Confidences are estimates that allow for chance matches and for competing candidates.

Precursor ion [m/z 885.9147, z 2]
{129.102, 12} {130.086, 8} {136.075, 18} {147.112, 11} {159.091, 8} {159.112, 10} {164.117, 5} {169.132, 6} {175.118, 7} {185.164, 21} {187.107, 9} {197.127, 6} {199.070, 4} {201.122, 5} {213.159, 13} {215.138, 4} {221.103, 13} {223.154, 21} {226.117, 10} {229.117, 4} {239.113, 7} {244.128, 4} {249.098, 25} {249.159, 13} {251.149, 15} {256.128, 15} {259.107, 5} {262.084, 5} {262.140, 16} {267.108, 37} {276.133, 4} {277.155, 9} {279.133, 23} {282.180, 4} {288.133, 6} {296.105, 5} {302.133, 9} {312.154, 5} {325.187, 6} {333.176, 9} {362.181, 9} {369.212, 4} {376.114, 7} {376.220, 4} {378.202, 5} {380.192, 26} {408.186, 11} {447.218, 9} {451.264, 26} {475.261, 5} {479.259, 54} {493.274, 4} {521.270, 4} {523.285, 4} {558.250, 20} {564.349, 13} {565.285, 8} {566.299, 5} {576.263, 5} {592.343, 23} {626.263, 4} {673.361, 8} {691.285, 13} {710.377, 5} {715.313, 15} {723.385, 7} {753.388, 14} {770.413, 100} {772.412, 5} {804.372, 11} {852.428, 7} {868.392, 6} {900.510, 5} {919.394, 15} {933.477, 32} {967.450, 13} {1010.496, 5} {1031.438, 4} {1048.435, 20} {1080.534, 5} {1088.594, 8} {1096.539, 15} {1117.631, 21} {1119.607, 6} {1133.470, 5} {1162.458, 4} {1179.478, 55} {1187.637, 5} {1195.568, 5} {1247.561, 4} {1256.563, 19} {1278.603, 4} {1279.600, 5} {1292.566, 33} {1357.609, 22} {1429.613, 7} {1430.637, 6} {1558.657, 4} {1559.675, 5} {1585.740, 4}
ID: VIEHIMEDLDT[+27.9949]NADK
Posterior probability: 0.90
Theoretical neutral mass: 1769.8142 Da | Error: +0.4 ppm | Explained intensity: 43% | Organism: Homo sapiens | Measured neutral mass: 1769.815 Da
Ions assigned: 129.102: y1-H2O, 130.086: y1-NH3, 147.112: y1, 185.164: a2, 213.159: b2, 244.128: y2-H2O, 262.140: y2, 333.176: y3, 362.181: int. IEH-H2O, 376.114: int. MED, 380.192: int. IEH, 447.218: y4, 451.264: a4, 479.259: b4, 493.274: int. IEHI, 558.250: y5-H2O, 564.349: a5, 576.263: y5, 592.343: b5, 691.285: y6, 715.313: y12^2+, 723.385: b6, 804.372: y7, 852.428: b7, 919.394: y8, 967.450: b8, 1048.435: y9, 1080.534: b9, 1162.458: y10-NH3, 1179.478: y10, 1195.568: b10, 1292.566: y11, 1429.613: y12, 1558.657: y13

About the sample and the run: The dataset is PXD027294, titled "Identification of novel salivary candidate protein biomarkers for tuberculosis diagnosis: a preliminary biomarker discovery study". The sample analysed here came from Homo sapiens. Recorded for this sample: material: saliva. Digestion of the proteins employed trypsin. Peptides were fragmented with HCD and the spectra were recorded on Q Exactive.